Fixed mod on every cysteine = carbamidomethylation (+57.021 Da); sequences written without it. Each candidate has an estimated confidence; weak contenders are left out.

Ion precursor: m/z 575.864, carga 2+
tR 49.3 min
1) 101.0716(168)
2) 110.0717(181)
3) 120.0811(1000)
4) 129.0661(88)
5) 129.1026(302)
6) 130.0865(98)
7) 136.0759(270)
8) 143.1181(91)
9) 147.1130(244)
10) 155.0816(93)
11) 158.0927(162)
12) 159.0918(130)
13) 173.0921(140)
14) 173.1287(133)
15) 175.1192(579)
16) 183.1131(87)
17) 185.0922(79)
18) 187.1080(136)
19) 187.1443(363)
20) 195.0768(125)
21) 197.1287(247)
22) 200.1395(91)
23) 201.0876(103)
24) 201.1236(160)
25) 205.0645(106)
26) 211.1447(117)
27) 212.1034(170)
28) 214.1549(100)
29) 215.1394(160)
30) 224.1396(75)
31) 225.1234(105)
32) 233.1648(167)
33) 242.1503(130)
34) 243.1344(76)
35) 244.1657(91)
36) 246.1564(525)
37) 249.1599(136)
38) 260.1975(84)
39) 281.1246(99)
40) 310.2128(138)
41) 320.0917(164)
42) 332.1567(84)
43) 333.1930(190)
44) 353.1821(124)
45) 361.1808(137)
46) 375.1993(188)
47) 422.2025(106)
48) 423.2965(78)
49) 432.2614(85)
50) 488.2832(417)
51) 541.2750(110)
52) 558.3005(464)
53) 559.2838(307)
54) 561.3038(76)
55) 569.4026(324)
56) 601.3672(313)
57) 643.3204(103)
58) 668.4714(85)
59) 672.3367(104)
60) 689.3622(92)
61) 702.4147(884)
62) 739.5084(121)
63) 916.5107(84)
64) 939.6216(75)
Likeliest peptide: NPSIAVPIVLK
Posterior probability: 90%
PTMs: none
Chemical formula: C54H95N13O14
Theoretical neutral mass: 1149.7121 Da
Cleavages seen: 6 of 10
Organism: Homo sapiens
Peak assignments:
1) 101.0716(168) "?"
2) 110.0717(181) "?"
3) 120.0811(1000) "?"
4) 129.0661(88) "?"
5) 129.1026(302) "y1-H2O"
6) 130.0865(98) "y1-NH3"
7) 136.0759(270) "?"
8) 143.1181(91) "?"
9) 147.1130(244) "y1"
10) 155.0816(93) "?"
11) 158.0927(162) "?"
12) 159.0918(130) "?"
13) 173.0921(140) "?"
14) 173.1287(133) "?"
15) 175.1192(579) "?"
16) 183.1131(87) "?"
17) 185.0922(79) "?"
18) 187.1080(136) "?"
19) 187.1443(363) "?"
20) 195.0768(125) "b2-NH3"
21) 197.1287(247) "?"
22) 200.1395(91) "?"
23) 201.0876(103) "?"
24) 201.1236(160) "?"
25) 205.0645(106) "?"
26) 211.1447(117) "?"
27) 212.1034(170) "b2"
28) 214.1549(100) "?"
29) 215.1394(160) "?"
30) 224.1396(75) "?"
31) 225.1234(105) "?"
32) 233.1648(167) "?"
33) 242.1503(130) "?"
34) 243.1344(76) "?"
35) 244.1657(91) "?"
36) 246.1564(525) "?"
37) 249.1599(136) "?"
38) 260.1975(84) "y2"
39) 281.1246(99) "b3-H2O"
40) 310.2128(138) "?"
41) 320.0917(164) "?"
42) 332.1567(84) "?"
43) 333.1930(190) "?"
44) 353.1821(124) "?"
45) 361.1808(137) "?"
46) 375.1993(188) "?"
47) 422.2025(106) "?"
48) 423.2965(78) "?"
49) 432.2614(85) "?"
50) 488.2832(417) "?"
51) 541.2750(110) "?"
52) 558.3005(464) "?"
53) 559.2838(307) "?"
54) 561.3038(76) "?"
55) 569.4026(324) "y5"
56) 601.3672(313) "?"
57) 643.3204(103) "?"
58) 668.4714(85) "y6"
59) 672.3367(104) "?"
60) 689.3622(92) "?"
61) 702.4147(884) "?"
62) 739.5084(121) "y7"
63) 916.5107(84) "?"
64) 939.6216(75) "y9"
Probable co-eluting peptide: QLQSFGM[+15.9949]DVTLLEAR (3+), giving y1 (175.1192), b2 (242.1503), y2 (246.1564), y3 (375.1993), y4 (488.2832), y5 (601.3672), y6 (702.4147), y8 (916.5107)

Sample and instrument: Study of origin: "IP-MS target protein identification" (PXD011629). Antibody cross-linked to CNBr-activated Sepharose 4B, pull-down from membrane or nuclear extracts; target band excised from Coomassie-stained SDS-PAGE, in-gel digested; LC-MS/MS on Q Exactive or LTQ Orbitrap Velos. Sample details: material: SDS-PAGE gel band of immunoprecipitate; treatment: immunoprecipitation with monoclonal antibody; extract: antibody pull-down, in-gel digest. Enzymatic digestion was performed using trypsin. How were the ions fragmented? By HCD.